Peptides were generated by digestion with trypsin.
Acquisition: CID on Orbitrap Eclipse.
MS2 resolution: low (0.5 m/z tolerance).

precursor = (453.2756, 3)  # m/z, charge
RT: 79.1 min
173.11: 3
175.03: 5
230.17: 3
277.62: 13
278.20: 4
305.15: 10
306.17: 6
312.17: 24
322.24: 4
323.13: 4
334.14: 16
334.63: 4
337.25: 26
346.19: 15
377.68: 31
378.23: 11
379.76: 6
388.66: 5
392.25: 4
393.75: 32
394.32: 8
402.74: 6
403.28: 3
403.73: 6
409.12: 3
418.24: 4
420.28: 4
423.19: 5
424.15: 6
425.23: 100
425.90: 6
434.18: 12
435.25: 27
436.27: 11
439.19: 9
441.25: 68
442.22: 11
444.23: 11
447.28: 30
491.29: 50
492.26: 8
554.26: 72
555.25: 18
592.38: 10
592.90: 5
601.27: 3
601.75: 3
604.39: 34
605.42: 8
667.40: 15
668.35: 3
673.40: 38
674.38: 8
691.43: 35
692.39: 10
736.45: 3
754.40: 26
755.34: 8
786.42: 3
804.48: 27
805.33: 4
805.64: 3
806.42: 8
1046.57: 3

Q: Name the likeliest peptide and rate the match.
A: [TMTpro]-SVLSLLEHR
Certainty: 0.99
Close rivals: -

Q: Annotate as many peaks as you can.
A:
m/z 175.03: y1
m/z 277.62: y4^2+
m/z 312.17: y2
m/z 334.14: y5^2+
m/z 337.25: b4-H2O^2+
m/z 346.19: b4^2+
m/z 377.68: y6^2+
m/z 392.25: b1
m/z 393.75: b5-H2O^2+
m/z 402.74: b5^2+
m/z 423.19: y3-H2O
m/z 424.15: y3-NH3
m/z 425.23: y7-H2O^2+
m/z 434.18: y7^2+
m/z 441.25: y3
m/z 442.22: y3 isotope
m/z 447.28: p-H2O^3+
m/z 491.29: b2
m/z 492.26: b2 isotope
m/z 554.26: y4
m/z 555.25: y4 isotope
m/z 592.38: b8^2+
m/z 604.39: b3
m/z 605.42: b3 isotope
m/z 667.40: y5
m/z 668.35: y5 isotope
m/z 673.40: b4-H2O
m/z 674.38: b4-H2O isotope
m/z 691.43: b4
m/z 692.39: b4 isotope
m/z 736.45: y6-H2O
m/z 754.40: y6
m/z 755.34: y6 isotope
m/z 804.48: b5
m/z 805.33: b5 isotope
m/z 1046.57: b7

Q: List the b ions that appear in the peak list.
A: b1, b2, b3, b4, b5, b7 and b8.